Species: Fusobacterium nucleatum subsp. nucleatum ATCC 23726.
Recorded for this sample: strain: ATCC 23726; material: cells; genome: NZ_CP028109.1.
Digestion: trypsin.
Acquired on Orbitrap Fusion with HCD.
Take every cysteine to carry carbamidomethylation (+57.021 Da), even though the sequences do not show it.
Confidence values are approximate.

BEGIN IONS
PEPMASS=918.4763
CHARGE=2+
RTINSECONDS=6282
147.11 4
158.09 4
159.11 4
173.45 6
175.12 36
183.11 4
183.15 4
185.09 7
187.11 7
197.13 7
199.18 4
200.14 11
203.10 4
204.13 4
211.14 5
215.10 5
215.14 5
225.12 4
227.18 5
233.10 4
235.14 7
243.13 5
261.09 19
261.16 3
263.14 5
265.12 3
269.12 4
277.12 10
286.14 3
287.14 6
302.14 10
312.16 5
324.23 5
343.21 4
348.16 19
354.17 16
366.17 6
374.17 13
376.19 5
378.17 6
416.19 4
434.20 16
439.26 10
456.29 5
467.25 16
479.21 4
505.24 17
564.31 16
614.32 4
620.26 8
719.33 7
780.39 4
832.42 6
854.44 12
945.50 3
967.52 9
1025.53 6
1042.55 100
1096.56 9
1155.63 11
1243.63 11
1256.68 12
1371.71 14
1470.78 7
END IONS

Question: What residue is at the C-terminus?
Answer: It is arginine (R).

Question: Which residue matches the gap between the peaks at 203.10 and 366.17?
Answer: The gap equals 163.07 and corresponds to tyrosine (Y), which has a residue mass of 163.06.

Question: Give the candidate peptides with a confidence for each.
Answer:
  TTYVDTLPLLVDENSR (prob. 99%)

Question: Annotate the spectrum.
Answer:
  158.09 y1-NH3+
  175.12 y1+
  183.15 int. LP-CO
  185.09 b2-H2O+
  187.11 int. VD-CO
  197.13 int. TL-H2O
  199.18 int. LL-CO
  203.10 b2+
  211.14 int. LP
  215.10 int. VD
  215.14 int. TL
  227.18 int. LL
  235.14 int. YV-CO
  263.14 int. YV
  265.12 int. TY
  324.23 int. LPL
  348.16 b3-H2O+
  366.17 b3+
  376.19 y3+
  378.17 int. YVD
  479.21 int. TYVD
  505.24 y4+
  620.26 y5+
  719.33 y6+
  832.42 y7+
  945.50 y8+
  1025.53 y9-NH3+
  1042.55 y9+
  1155.63 y10+
  1256.68 y11+
  1371.71 y12+
  1470.78 y13+